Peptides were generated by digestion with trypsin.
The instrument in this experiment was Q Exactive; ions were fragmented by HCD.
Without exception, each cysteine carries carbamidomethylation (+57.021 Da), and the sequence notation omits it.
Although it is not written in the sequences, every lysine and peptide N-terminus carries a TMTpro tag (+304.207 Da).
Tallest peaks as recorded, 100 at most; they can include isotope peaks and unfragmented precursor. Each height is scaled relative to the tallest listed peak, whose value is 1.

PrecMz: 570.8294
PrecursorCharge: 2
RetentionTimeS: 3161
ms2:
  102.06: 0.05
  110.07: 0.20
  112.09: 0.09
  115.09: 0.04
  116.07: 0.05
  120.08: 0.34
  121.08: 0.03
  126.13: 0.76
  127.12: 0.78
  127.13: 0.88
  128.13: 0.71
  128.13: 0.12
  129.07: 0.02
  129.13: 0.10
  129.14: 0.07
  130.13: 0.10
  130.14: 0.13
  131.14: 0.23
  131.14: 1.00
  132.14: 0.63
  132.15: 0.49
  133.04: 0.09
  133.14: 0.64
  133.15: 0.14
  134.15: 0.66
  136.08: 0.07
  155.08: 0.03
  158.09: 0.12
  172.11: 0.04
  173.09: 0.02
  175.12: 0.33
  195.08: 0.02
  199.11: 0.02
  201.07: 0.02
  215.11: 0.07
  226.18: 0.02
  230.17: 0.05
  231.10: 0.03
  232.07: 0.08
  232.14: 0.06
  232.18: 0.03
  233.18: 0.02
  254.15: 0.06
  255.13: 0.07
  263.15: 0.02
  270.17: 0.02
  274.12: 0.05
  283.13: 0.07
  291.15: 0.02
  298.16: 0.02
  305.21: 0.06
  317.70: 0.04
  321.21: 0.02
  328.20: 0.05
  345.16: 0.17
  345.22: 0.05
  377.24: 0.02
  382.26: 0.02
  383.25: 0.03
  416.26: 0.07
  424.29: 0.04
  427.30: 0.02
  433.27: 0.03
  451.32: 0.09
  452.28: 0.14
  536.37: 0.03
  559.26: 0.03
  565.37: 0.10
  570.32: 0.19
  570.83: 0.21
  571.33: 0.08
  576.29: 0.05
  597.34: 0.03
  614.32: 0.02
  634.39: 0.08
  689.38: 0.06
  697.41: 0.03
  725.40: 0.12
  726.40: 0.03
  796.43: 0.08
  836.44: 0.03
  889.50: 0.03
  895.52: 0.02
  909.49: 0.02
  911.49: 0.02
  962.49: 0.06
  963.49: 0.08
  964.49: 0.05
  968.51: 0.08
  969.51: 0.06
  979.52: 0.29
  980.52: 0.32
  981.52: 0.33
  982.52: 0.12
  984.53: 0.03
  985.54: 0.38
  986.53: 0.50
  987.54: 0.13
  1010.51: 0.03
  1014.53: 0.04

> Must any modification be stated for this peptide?
None to report.

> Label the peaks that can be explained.
175.12 y1 +R, 232.14 y2 +G, 345.22 y3 +L, 416.26 y4 +A, 576.29 y5 +C, 689.38 y6 +L, 452.28 b1 +F, 565.37 b2 +L, 725.40 b3 +C, 796.43 b4 +A, 158.09 y1-NH3, 215.11 y2-NH3, 328.20 y3-NH3, 559.26 y5-NH3, 424.29 a1, 697.41 a3, 570.83 parent 2+, 345.16 internal LCA, 112.09 imm. R-NH3, 120.08 imm. F, 133.04 imm. C(cam), 305.21 cleaved tag, 126.13 reporter, 127.12 reporter, 127.13 reporter, 128.13 reporter, 128.13 reporter, 129.13 reporter, 129.14 reporter, 130.13 reporter, 130.14 reporter, 131.14 reporter, 131.14 reporter, 132.14 reporter, 132.15 reporter, 133.14 reporter, 133.15 reporter, 134.15 reporter, 121.08 imm. F isotope, 571.33 parent 2+ isotope, 726.40 b3 isotope

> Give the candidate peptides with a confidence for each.
FLCALGR, 99%

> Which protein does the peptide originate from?
Mediator of DNA damage checkpoint protein 1 (MDC1, Q14676), residues 1937 to 1943.

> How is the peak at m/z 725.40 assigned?
The signal at m/z 725.40 corresponds to b3, namely the first 3 residues (FLC), charge 1+.

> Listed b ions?
b1, b2, b3 and b4.